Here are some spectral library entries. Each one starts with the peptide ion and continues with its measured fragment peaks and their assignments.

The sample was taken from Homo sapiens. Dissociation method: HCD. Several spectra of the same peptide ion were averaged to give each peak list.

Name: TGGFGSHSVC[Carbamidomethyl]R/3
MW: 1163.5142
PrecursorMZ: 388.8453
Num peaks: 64
102.06 6
110.07 39 imm(H)
112.09 6 imm(R-NH3)
113.07 9
115.05 5 int(GG)
116.07 3
120.08 98 imm(F)
131.08 29 a2+
133.04 6 imm(C(cam))
136.08 14
141.07 4 b2-H2O+
150.07 3
153.07 3
158.09 7 y1-NH3+
159.08 26 b2+
175.12 37 y1+
177.10 35 int(GF-CO)
179.09 3
197.10 4 int(SH-CO)
198.09 3 b3-H2O+
205.10 15 int(GF)
207.09 4 int(SH-H2O)
216.10 5 b3+
225.10 16 int(SH)
231.10 4
241.08 4
244.11 4
246.10 6
262.12 9 int(GGF)
264.11 4 int(GSH-H2O)
282.12 6 int(GSH)
288.20 3
318.12 14 y2-NH3+
320.65 17 y5-H2O++
329.66 40 y5++
335.15 16 y2+
338.18 4
364.17 10 y6-H2O++
369.16 5 int(GSHS)
373.17 12 y6++
384.17 4
392.68 11 y7-H2O++
401.69 29 y7++
434.22 23 y3+
450.21 4
466.21 4 y8-H2O++
475.22 15 y8++
486.21 5
503.24 4 y4-H2O+
503.73 10 y9++
515.24 5
521.25 100 y4+
523.25 8
531.23 4
532.24 16 y10++
543.23 3
640.30 3 y5-H2O+
641.29 3 y5-NH3+
658.31 36 y5+
727.33 3 y6-H2O+
745.34 18 y6+
784.35 6 y7-H2O+
785.35 5 y7-H2O+ iso1
802.36 43 y7+
Posterior probability: 0.99

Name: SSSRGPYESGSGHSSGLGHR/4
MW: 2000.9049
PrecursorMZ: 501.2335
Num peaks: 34
144.01 8
147.08 10 a2+
167.64 8
175.12 43 y1+
208.48 19
208.51 85
208.53 33
244.06 19
254.41 9
336.17 9
354.18 39
369.20 33 y3+
382.69 9
396.15 12
396.66 8
425.71 10 y8++
454.23 14 y9++
458.24 16
475.23 14 b5+
497.74 11 y10++
526.25 34 y11++
560.76 13 y12-H2O++
569.77 100 y12++
609.95 58
616.28 16
625.28 19 y13-H2O++
626.33 17 y6+
634.29 17 y13++
638.97 12 y19+++
713.37 76 y7+
714.36 14 y7+ iso1
735.34 43 b7+
777.35 10
989.70 10
Posterior probability: 0.99

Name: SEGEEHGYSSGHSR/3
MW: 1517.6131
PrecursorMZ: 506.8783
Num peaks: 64
110.07 100 imm(H)
126.06 33
129.07 12
129.10 17
136.08 36 imm(Y)
144.07 5
145.06 4 int(SG)
147.08 17 int(SS-CO)
154.05 31
157.06 6 int(SS-H2O)
159.08 6 int(EG-CO)
167.09 5 int(HG-CO)
171.08 36
172.06 4
175.07 9 int(SS)
175.12 22 y1+
187.07 11 int(EG)
187.11 58
189.09 87 a2+
193.10 5
195.09 12 int(HG)
198.06 7
200.11 6 y3++
215.10 6
217.08 31 b2+
228.62 7 y4++
230.15 6
249.10 10 int(EH-H2O)
258.14 12
262.15 14 y2+
267.11 15 int(EH)
301.06 5
319.17 8
331.20 5
343.14 7
398.19 10
425.18 8
453.17 9 int(GEEH)
456.23 19 y4+
459.88 5
463.73 8
471.86 5
485.22 7 y9-H2O++
489.25 15
494.22 36 y9++
510.20 10
514.24 5
528.25 18
541.23 6
543.26 19 y5+
549.74 5 y10-H2O++
558.74 6 y10++
596.78 14
630.29 28 y6+
642.77 7 y12-H2O++
651.78 45 y12++
684.30 5
689.32 9
707.29 4 y13-H2O++
793.36 15 y7+
799.33 21
850.38 60 y8+
987.43 6 y9+
989.45 6
Posterior probability: 0.99

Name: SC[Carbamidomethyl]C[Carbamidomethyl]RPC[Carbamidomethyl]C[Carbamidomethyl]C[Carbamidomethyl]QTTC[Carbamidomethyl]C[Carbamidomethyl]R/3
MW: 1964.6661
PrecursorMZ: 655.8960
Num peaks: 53
101.07 5 imm(Q)
112.09 15 imm(R-NH3)
116.02 7
130.09 5
133.04 86 imm(C(cam))
139.05 9
141.10 9
157.10 5
161.04 5
175.12 36 y1+
178.06 71
185.09 4
213.03 4
286.15 8
289.10 4 int(C[Carbamidomethyl]Q)
293.07 8 int(C[Carbamidomethyl]C[Carbamidomethyl]-CO)
304.04 4
318.12 4 y2-NH3+
319.10 6
321.07 29 int(C[Carbamidomethyl]C[Carbamidomethyl])
335.15 22 y2+
411.15 5 b6++
477.17 6 y3-H2O+
478.16 4 y3-NH3+
491.16 5 b7++
495.18 39 y3+
526.73 15
557.18 6
557.69 23
580.19 3
596.23 69 y4+
620.17 5
637.20 28
646.18 6
650.23 11 precursor-NH3+++
697.28 100 y5+
734.78 4
743.29 7
793.29 6 a6+
808.31 14 y6-NH3+
814.80 23
821.29 8 b6+
823.31 63
825.33 38 y6+
894.81 8
903.32 12
903.83 17
904.33 21
968.34 9 y7-NH3+
981.32 7 b7+
985.36 25 y7+
1145.39 16 y8+
1216.42 7
Posterior probability: 0.99

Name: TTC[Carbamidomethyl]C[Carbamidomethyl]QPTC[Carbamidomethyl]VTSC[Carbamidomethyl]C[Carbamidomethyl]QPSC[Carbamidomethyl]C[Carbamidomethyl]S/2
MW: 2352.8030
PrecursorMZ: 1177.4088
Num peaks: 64
133.04 23 imm(C(cam))
139.05 3
175.12 3
178.06 15
178.25 10
185.09 4 b2-H2O+
203.10 2 b2+
230.06 4
248.07 9 y2-H2O+
249.05 2
262.09 3 int(TC[Carbamidomethyl])
266.08 21 y2+
289.10 13 int(C[Carbamidomethyl]Q)
293.07 3 int(C[Carbamidomethyl]C[Carbamidomethyl]-CO)
317.09 5
321.07 21 int(C[Carbamidomethyl]C[Carbamidomethyl])
323.14 3
327.11 17
335.15 3
338.10 5
341.13 4 int(PTC[Carbamidomethyl]-H2O)
345.12 20 b3-H2O+
358.12 4
359.14 6 int(PTC[Carbamidomethyl])
362.15 5
363.13 3 b3+
367.20 4
380.16 2
386.15 2 int(C[Carbamidomethyl]QP)
408.10 10 y3-H2O+
414.14 7
426.11 23 y3+
432.15 4
449.13 22 int(C[Carbamidomethyl]C[Carbamidomethyl]Q)
458.21 8 int(PTC[Carbamidomethyl]V)
473.18 3 int(C[Carbamidomethyl]QPS)
477.16 6
498.22 4
505.15 12 b4-H2O+
513.14 6 y4+
523.16 5 b4+
526.18 2
536.16 3 int(SC[Carbamidomethyl]C[Carbamidomethyl]Q)
540.19 5
541.24 6
550.18 5 int(TC[Carbamidomethyl]C[Carbamidomethyl]Q)
559.26 7 int(PTC[Carbamidomethyl]VT)
560.21 4
592.19 6 y5-H2O+
610.20 100 y5+
615.20 3
633.21 6 b5-H2O+
637.21 4
651.22 9 b5+
694.33 9
720.24 8 y6-H2O+
738.26 4 y6+
765.37 2
983.37 4
1009.35 3 b8+
1076.39 3
1094.41 7
1108.42 4 b9+
1187.50 3
Posterior probability: 0.99

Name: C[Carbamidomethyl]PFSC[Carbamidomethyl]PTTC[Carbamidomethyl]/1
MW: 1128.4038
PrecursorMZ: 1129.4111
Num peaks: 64
120.08 3 imm(F)
133.04 18 a1+
175.12 5
178.06 7
179.05 11 y1+
185.09 3
217.13 3 int(PF-CO)
230.06 2 int(SC[Carbamidomethyl]-H2O)
230.10 5 a2+
241.06 2
245.13 3 int(PF)
248.07 10 int(SC[Carbamidomethyl])
258.09 9 b2+
262.09 5 y2-H2O+
272.17 7
280.10 21 y2+
282.14 8 int(PTT-H2O)
300.16 5 int(PTT)
314.15 4 int(PFS-H2O)
321.07 11
327.11 6 int(SC[Carbamidomethyl]P-H2O)
332.16 4 int(PFS)
345.12 8 int(SC[Carbamidomethyl]P)
359.14 5 int(C[Carbamidomethyl]PT)
363.13 5 y3-H2O+
377.13 3 int(FSC[Carbamidomethyl]-H2O)
381.15 3 y3+
387.15 5
388.13 4
390.09 3
395.14 2 int(FSC[Carbamidomethyl])
405.16 44 b3+
408.10 2
442.18 10
457.15 3
460.19 15 y4-H2O+
464.20 4 a4+
474.18 17 b4-H2O+
478.20 100 y4+
491.21 7
492.19 27 b4+
509.22 17
511.20 3
543.20 9
561.21 8
606.22 8
617.18 7
620.21 6 y5-H2O+
624.23 16 a5+
634.21 40 b5-H2O+
635.21 13 b5-H2O+ iso1
638.23 35 y5+
652.22 57 b5+
725.26 8 y6+
832.31 7 b7-H2O+
850.32 9 b7+
872.33 3 y7+
907.34 3
915.35 5
933.36 11 b8-H2O+
951.37 8 b8+
969.38 5 y8+
1093.39 6
1111.40 15 precursor-H2O+
Posterior probability: 0.99